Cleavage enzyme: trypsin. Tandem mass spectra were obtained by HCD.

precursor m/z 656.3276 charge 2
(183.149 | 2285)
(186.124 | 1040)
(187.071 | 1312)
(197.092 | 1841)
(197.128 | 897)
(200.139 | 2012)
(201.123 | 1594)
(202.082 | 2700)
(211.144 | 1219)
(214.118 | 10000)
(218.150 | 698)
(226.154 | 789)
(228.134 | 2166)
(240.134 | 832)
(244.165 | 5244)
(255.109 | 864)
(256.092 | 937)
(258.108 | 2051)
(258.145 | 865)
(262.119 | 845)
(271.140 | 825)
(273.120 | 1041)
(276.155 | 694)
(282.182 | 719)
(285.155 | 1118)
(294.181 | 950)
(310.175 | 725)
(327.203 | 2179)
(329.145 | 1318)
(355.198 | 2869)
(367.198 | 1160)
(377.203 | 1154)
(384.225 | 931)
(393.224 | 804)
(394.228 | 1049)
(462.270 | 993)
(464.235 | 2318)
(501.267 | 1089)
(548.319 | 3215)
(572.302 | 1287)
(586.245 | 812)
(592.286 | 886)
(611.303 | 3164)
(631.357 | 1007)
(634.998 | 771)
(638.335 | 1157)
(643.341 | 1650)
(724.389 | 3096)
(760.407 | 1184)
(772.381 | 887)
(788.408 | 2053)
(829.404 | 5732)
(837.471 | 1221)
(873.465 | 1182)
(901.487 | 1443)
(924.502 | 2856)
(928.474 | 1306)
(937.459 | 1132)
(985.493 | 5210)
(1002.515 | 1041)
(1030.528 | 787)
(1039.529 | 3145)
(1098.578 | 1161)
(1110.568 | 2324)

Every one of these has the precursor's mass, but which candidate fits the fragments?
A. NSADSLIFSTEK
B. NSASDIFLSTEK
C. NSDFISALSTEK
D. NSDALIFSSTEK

A, i.e. NSADSLIFSTEK. Ion matches (b and y): 11 for A, 9 for B, 5 for C and 6 for D.

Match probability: 99%
Peak assignments: y5 611.303; y9 1039.529; y6 724.389; y8 924.502; b2 202.082; y10 1110.568; y4 464.235; y7 837.471; y3 377.203; b3 273.120; b3-NH3 256.092; y2-H2O 258.145; b3-H2O 255.109; y2 276.155
Apparently also in the isolation window: SGYQRPVIEGGQM[+15.9949]PIYR, 3+, precursor 656.33. Ions: y4 548.319; b5 592.286; b7 788.408; b8 901.487; y8 937.459; b9 1030.528